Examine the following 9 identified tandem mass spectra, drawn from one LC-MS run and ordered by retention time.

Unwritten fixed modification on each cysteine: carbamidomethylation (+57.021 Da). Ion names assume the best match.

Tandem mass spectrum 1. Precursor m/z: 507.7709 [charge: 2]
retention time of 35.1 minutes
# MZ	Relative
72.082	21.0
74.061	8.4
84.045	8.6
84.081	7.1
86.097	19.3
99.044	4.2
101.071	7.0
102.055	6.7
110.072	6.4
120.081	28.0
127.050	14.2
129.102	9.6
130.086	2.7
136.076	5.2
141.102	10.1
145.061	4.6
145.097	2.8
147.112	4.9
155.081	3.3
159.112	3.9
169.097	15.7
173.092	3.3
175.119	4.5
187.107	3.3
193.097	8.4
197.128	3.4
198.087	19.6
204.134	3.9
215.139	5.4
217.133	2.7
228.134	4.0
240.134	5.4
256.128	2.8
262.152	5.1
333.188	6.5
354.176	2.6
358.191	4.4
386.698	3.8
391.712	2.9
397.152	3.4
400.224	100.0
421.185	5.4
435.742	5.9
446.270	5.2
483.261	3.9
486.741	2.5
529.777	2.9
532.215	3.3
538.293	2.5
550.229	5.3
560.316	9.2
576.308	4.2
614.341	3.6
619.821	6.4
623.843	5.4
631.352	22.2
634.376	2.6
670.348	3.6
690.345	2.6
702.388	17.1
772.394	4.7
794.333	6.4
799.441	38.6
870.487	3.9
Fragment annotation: y1 +R at 175.12, y2 +S at 262.15, y3 +A at 333.19, y4 +L at 446.27, y5 +N at 560.32, y6 +A at 631.35, y7 +A at 702.39, y8 +P at 799.44, y8^2 at 400.22, y9 +A at 870.49, y9^2 at 435.74, b1 +[+43.0058]-T at 145.06, y8-NH3^2 at 391.71, b2-H2O at 198.09, internal-AP-CO at 141.10, internal-AP at 169.10, internal-NL at 228.13, internal-APA at 240.13, internal-PAAN at 354.18, imm(T) at 74.06, imm(L/I) at 86.10
Hits:
#1 [+43.0058]-TAPAANLASR	99%

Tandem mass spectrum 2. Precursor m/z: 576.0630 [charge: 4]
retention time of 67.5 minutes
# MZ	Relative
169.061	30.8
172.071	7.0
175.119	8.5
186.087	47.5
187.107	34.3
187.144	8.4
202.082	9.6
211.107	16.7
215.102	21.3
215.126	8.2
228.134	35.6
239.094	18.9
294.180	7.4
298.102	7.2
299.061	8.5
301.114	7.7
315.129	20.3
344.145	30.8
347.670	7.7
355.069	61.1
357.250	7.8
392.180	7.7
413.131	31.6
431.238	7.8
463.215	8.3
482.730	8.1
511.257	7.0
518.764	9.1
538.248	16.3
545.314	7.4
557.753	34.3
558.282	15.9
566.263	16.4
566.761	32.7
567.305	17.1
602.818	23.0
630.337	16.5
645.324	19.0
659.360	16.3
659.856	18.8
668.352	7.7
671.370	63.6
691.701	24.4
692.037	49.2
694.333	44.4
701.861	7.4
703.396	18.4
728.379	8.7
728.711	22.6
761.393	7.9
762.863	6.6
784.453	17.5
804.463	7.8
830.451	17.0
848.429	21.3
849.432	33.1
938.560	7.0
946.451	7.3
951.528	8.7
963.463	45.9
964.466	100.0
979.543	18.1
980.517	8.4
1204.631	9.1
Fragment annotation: y7 at 671.37, y8 +L at 784.45, y12 at 1204.63, y12^2 at 602.82, y13^2 +L at 659.36, y16^2 +DVK at 830.45, y20^3 at 691.70, b2 +VQ at 228.13, b2-NH3 at 211.11, y13^2+i at 659.86, y20^3+i at 692.04
Hits:
#1 VQADQVDVKLPEGHLPEGAGLK picked at isotope +1	90%

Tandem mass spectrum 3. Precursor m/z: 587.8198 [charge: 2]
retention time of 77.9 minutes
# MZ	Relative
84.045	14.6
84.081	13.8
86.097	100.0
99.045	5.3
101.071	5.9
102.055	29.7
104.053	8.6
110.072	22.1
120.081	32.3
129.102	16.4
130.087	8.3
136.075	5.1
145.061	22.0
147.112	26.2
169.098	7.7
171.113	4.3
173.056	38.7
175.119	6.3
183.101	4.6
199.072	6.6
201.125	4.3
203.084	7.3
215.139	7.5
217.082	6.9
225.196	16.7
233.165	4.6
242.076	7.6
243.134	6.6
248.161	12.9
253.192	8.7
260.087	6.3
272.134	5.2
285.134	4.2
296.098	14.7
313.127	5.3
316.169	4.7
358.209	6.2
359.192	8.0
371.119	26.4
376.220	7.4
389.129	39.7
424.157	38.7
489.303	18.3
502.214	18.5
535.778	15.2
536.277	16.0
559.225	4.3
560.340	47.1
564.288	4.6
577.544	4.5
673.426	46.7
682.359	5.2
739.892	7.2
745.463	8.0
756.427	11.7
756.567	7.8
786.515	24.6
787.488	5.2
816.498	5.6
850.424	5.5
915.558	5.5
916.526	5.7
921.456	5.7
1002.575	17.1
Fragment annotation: y1 +K at 147.11, y2 +T at 248.16, y3 +Q at 376.22, y4 +L at 489.30, y5 +A at 560.34, y6 +L at 673.43, y7 +L at 786.52, y8 +E at 915.56, y9 +S at 1002.58, b1 +[+43.0058]-E at 173.06, b2 +S at 260.09, b3 +E at 389.13, b4 +L at 502.21, y1-H2O at 129.10, y1-NH3 at 130.09, y3-H2O at 358.21, y3-NH3 at 359.19, b2-H2O at 242.08, b3-H2O at 371.12, a1 at 145.06, internal-SE-H2O at 199.07, internal-EL-CO at 215.14, internal-SE at 217.08, internal-EL at 243.13, imm(E-H2O) at 84.05, imm(K-NH3) at 84.08, imm(L/I) at 86.10, imm(Q) at 101.07, imm(E) at 102.06
Hits:
#1 [+43.0058]-ESELLALQTK	99%

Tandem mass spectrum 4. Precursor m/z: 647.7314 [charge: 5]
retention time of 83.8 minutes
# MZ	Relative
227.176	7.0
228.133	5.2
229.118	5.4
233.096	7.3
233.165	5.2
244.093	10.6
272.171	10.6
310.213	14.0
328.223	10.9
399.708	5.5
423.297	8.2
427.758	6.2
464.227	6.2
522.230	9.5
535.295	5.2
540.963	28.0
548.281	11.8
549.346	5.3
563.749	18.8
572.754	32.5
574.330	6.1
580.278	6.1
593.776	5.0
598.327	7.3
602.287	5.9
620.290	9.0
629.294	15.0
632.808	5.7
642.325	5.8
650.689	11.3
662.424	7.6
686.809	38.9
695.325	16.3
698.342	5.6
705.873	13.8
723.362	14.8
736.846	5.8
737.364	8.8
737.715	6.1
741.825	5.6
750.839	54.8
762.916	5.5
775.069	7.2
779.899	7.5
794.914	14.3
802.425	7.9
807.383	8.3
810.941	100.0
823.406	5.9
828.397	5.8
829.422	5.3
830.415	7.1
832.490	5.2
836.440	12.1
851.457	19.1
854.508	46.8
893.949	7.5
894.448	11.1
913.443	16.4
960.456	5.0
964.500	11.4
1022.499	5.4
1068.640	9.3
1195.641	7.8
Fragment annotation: y8 at 832.49, y11 +PEH at 1195.64, y11^2 at 598.33, y13^2 +TN at 705.87, y15^2 +PL at 810.94, y15^3 at 540.96, y26^3 at 964.50, b6 at 698.34, b9^2 +ESE at 522.23, b10^2 +T at 572.75, b11^2 +L at 629.29, b12^2 +D at 686.81, b13^2 +Q at 750.84, b14^2 +L at 807.38, b17^3 +PLT at 642.33, y15-NH3^2 at 802.43, b10-H2O^2 at 563.75, b11-H2O^2 at 620.29, internal-LD at 229.12, internal-DQ at 244.09, internal-PVI at 310.21
Hits:
#1 GERHFAESETLDQLPLTNPEHFGTPVIAK picked at isotope +1	90%

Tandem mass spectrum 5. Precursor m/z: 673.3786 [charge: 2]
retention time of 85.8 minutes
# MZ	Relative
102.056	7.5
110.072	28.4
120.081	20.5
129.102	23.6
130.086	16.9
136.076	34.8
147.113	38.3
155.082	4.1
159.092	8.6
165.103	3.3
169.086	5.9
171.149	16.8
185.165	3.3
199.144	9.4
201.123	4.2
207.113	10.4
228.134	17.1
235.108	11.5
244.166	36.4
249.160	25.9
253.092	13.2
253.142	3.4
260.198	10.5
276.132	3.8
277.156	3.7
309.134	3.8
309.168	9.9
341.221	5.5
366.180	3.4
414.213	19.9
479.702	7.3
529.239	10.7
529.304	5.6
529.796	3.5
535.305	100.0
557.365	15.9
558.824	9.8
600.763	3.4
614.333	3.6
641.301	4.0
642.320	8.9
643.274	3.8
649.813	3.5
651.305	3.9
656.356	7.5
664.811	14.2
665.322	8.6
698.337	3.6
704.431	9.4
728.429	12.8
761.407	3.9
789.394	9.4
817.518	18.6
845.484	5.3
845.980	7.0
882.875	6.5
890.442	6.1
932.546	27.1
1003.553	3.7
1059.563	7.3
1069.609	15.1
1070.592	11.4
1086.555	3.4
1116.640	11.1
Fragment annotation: y1 +K at 147.11, y2 +I at 260.20, y5 +PSL at 557.37, y6 +F at 704.43, y7 +L at 817.52, y8 +D at 932.55, y9 +H at 1069.61, y9^2 at 535.31, b2 +YI at 277.16, b3 +H at 414.21, b4 +D at 529.24, b5 +L at 642.32, b6 +F at 789.39, b9 +PSL at 1086.56, y1-H2O at 129.10, y1-NH3 at 130.09, a2 at 249.16, a5 at 614.33, internal-SL at 201.12, internal-HD at 253.09, internal-IHD at 366.18, imm(H) at 110.07, imm(F) at 120.08, imm(Y) at 136.08
Hits:
#1 YIHDLFPSLIK	99%

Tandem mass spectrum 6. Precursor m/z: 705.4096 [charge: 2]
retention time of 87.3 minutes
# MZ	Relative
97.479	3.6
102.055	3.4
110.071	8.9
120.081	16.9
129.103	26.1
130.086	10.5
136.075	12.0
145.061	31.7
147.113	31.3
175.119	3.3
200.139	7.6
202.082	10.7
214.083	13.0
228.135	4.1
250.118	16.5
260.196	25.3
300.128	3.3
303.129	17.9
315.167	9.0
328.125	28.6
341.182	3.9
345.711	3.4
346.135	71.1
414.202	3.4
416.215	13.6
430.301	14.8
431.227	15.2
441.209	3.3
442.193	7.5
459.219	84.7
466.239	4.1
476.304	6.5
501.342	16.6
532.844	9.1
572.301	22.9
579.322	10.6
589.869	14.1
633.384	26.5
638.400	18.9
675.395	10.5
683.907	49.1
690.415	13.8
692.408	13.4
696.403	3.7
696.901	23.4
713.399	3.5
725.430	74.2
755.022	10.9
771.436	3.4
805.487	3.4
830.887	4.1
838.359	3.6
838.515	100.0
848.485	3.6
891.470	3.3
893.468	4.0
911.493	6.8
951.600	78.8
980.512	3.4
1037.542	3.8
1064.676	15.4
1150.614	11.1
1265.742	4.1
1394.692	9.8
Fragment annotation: y1 +K at 147.11, y2 +L at 260.20, y4 +GI at 430.30, y5 +A at 501.34, y6 +H at 638.40, y7 +S at 725.43, y8 +L at 838.52, y9 +L at 951.60, y9^2 at 476.30, y10 +L at 1064.68, y10^2 at 532.84, y11^2 +N at 589.87, y12 +S at 1265.74, y12^2 at 633.38, b1 +[+43.0058]-T at 145.06, b3 +SN at 346.14, b4 +L at 459.22, b5 +L at 572.30, b9 at 980.51, b10 +G at 1037.54, b11 +I at 1150.61, y1-H2O at 129.10, y1-NH3 at 130.09, b2-H2O at 214.08, b3-H2O at 328.13, b4-H2O at 441.21, b4-NH3 at 442.19, b8-H2O at 891.47, a4 at 431.23, parent-H2O^2 at 696.40, parent-NH3^2 at 696.90, internal-NL-CO at 200.14, internal-SN at 202.08, internal-NL at 228.14, internal-SNL at 315.17, imm(H) at 110.07
Hits:
#1 [+43.0058]-TSNLLLSHAGILK	99%

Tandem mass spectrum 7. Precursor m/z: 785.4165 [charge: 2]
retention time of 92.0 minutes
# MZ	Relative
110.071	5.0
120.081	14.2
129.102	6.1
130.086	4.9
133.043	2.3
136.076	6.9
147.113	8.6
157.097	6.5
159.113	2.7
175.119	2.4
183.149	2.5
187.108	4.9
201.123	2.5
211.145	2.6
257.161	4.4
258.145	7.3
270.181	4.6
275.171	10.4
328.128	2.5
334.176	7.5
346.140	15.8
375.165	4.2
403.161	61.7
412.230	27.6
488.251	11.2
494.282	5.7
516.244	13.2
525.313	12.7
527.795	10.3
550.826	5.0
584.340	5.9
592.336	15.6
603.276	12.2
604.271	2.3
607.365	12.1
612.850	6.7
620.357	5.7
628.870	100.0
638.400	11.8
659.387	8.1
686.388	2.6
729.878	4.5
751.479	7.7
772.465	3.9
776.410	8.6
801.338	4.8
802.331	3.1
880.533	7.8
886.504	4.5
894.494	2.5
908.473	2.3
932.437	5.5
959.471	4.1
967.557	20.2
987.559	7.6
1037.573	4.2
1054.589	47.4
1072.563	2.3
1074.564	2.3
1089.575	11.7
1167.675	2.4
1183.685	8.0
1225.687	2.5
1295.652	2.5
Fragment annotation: y1 +K at 147.11, y2 +Q at 275.17, y3 +H at 412.23, y4 +L at 525.31, y5 +L at 638.40, y6 +L at 751.48, y7 +E at 880.53, y8 +S at 967.56, y9 +S at 1054.59, y9^2 at 527.80, y10 +L at 1167.68, y10^2 at 584.34, y11^2 +G at 612.85, y12^2 +F at 686.39, b3 +[-17.0265]-QSF at 346.14, b4 +G at 403.16, b5 +L at 516.24, b6 +S at 603.28, b9 +SEL at 932.44, b12 +LLH at 1295.65, y1-H2O at 129.10, y1-NH3 at 130.09, y2-H2O at 257.16, y2-NH3 at 258.15, b3-H2O at 328.13, b8-H2O at 801.34, b8-NH3 at 802.33, a4 at 375.17, a5 at 488.25, parent-H2O^2 at 776.41, internal-LS at 201.12, imm(H) at 110.07, imm(F) at 120.08
Hits:
#1 [-17.0265]-QSFGLSSELLLHQK	99%

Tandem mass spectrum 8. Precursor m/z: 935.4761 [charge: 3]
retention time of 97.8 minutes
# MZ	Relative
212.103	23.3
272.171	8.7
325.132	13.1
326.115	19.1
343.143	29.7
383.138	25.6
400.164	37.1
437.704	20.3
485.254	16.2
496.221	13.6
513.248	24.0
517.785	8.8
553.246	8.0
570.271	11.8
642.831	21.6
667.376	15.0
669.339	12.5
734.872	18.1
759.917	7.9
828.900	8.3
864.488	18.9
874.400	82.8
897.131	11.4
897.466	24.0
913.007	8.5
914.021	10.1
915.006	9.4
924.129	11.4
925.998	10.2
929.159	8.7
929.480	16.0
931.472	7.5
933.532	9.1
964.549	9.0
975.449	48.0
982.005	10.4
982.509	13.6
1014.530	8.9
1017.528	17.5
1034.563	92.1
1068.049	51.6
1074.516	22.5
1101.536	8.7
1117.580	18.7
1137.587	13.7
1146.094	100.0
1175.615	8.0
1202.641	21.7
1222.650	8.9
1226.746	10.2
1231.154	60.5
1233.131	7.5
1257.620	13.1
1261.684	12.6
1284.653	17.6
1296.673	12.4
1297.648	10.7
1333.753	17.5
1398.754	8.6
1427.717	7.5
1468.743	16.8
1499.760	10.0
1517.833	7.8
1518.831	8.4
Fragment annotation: y9 at 1034.56, y9^2 at 517.79, y11 +NI at 1261.68, y12 +H at 1398.75, y16^2 at 931.47, y17^2 +T at 982.01, y18^2 +A at 1017.53, y19^2 +T at 1068.05, y20^2 +V at 1117.58, y21^2 +G at 1146.09, y22^2 +I at 1202.64, y23^2 +G at 1231.15, y24^2 +M at 1296.67, y25^3 +P at 897.13, b2 +NP at 212.10, b3 +M at 343.14, b4 +G at 400.16, b5 +I at 513.25, b6 +G at 570.27, b7 +V at 669.34, b16^2 at 828.90, y21-NH3^2 at 1137.59, b3-H2O at 325.13, b3-NH3 at 326.12, b4-NH3 at 383.14, b5-NH3 at 496.22, b6-NH3 at 553.25, a5 at 485.25, parent-NH3^3 at 929.48, y25^3+i at 897.47, y17^2+i at 982.51
Hits:
#1 NPMGIGVTATNFTTHNIPQTFTTAIR picked at isotope +1	90%

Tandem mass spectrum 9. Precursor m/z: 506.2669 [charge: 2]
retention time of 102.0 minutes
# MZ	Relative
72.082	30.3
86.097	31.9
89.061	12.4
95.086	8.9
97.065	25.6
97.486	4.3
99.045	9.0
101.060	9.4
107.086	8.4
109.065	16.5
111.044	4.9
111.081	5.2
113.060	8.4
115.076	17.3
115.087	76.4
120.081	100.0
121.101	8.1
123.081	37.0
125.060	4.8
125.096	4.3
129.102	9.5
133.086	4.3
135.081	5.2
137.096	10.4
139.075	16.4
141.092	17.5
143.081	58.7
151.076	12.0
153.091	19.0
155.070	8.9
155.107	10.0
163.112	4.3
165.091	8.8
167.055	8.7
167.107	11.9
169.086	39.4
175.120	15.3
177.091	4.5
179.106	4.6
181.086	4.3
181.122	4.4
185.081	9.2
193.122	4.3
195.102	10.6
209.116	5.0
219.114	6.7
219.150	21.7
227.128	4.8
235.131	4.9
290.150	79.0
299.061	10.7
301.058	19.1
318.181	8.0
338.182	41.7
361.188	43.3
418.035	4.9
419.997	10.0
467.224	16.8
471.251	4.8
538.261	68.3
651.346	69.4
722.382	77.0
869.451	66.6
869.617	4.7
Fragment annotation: y1 +R at 175.12, y2 +Y at 338.18, y3 +E at 467.22, y4 +A at 538.26, y5 +L at 651.35, y6 +A at 722.38, y7 +F at 869.45, b1 +[+43.0058]-V at 143.08, b2 +F at 290.15, b3 +A at 361.19, a1 at 115.09, internal-FA at 219.11, imm(V) at 72.08, imm(L/I) at 86.10, imm(F) at 120.08
Hits:
#1 [+43.0058]-VFALAEYR	99%

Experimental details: Source species: Homo sapiens. Sample conditions: strain: U2OS; treatment: untreated; time: 0 h; extract: His10-SUMO-2 conjugate purification (denaturing). Protein cleavage by trypsin. Fragmentation method: HCD.